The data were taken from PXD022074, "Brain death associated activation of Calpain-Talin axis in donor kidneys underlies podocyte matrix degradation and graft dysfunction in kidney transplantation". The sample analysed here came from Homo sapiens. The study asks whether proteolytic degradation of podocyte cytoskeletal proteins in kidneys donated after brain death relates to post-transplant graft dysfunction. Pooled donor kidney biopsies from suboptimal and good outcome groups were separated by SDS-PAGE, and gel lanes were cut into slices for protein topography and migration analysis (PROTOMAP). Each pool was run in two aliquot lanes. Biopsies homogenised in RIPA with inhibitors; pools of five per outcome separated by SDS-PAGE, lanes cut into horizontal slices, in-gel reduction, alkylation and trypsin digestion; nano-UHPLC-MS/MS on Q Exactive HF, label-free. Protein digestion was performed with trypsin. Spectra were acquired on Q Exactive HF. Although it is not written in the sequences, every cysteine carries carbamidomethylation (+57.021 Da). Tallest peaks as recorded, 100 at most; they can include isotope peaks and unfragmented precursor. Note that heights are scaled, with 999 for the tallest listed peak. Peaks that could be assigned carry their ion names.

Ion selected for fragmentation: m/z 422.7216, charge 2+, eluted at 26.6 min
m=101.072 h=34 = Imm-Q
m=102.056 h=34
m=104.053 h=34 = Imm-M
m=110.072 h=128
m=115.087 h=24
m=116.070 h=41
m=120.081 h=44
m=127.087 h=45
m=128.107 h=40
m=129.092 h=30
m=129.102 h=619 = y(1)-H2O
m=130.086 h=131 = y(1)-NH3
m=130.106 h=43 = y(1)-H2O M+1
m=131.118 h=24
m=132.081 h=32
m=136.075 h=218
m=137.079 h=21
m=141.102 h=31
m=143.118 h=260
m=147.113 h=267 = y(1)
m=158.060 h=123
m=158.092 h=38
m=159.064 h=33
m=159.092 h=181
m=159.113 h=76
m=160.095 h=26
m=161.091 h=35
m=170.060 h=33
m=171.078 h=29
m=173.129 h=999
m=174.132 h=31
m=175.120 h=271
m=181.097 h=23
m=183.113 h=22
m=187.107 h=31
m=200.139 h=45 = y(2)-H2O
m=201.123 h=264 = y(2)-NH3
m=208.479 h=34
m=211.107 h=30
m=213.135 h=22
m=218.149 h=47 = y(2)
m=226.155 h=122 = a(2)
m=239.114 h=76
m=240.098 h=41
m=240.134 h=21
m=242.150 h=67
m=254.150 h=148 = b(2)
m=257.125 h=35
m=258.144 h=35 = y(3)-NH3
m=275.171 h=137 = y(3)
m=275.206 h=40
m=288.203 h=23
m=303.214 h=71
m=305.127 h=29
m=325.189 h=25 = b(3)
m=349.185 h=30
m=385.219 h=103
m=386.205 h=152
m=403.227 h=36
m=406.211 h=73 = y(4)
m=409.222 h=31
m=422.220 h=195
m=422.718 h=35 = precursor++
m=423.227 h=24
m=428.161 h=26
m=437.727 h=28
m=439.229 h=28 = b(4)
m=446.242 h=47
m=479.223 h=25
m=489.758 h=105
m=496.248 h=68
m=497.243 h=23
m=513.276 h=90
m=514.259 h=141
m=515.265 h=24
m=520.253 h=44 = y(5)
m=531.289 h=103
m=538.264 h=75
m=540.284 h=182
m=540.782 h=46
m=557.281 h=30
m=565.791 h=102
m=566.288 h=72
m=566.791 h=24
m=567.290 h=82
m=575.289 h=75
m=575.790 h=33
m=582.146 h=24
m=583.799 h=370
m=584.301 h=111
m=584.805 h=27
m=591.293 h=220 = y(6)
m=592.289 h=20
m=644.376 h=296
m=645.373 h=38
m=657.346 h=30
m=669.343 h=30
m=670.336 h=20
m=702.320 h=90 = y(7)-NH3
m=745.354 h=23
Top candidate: (+26.02)-VQANMGAK [probable]
Modifications: an acetaldehyde adduct on the N-terminus; Mass error: +1.6 ppm; Share of listed intensity explained: 28%; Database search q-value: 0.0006; Protein match: Methylmalonate-semialdehyde/malonate-semialdehyde dehydrogenase [acylating], mitochondrial (ALDH6A1, Q02252); Residues: 280-287; Organism: Homo sapiens